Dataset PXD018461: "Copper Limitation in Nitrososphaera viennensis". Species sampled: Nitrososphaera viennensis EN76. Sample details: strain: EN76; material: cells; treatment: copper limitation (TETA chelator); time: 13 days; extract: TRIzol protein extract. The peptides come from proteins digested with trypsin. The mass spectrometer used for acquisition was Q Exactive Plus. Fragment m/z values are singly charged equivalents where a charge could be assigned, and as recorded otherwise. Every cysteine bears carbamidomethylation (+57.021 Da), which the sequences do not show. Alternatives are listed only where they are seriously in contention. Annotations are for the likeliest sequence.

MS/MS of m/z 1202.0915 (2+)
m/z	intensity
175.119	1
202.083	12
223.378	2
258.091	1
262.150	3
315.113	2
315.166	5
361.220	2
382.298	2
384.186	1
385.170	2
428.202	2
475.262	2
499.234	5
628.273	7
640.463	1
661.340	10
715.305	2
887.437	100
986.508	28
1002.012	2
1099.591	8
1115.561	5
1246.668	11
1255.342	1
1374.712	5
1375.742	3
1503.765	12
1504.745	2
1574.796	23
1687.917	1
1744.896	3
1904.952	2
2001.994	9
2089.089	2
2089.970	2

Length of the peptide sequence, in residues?
The peptide has 21 residues.

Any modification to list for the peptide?
No, none to report.

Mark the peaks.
[(175.119, "y(1)+ +R"), (262.150, "y(2)+ +S"), (361.220, "y(3)+ +V"), (475.262, "y(4)+ +N"), (661.340, "y(5)+ +W"), (887.437, "y(7)+ +PE"), (986.508, "y(8)+ +V"), (1099.591, "y(9)+ +I"), (1246.668, "y(10)+ +F"), (1374.712, "y(11)+ +Q"), (1503.765, "y(12)+ +E"), (1574.796, "y(13)+ +A"), (1744.896, "y(15)+ +GL"), (1904.952, "y(16)+ +C"), (2001.994, "y(17)+ +P"), (202.083, "b(2)+ +SN"), (315.166, "b(3)+ +I"), (384.186, "b(4)-H2O+"), (385.170, "b(4)-NH3+"), (258.091, "internal PC"), (315.113, "internal PCG"), (499.234, "internal PCGLA"), (628.273, "internal PCGLAE")]

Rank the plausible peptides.
SNISPCGLAEQFIVPEWNVSR
How sure: 0.99

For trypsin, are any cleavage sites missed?
There are none.

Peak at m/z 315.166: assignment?
m/z 315.166 is b(3)+: the first 3 residues (SNI), charge 1+.

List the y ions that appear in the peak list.
y1, y2, y3, y4, y5, y7, y8, y9, y10, y11, y12, y13, y15, y16 and y17.

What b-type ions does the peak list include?
b2 and b3.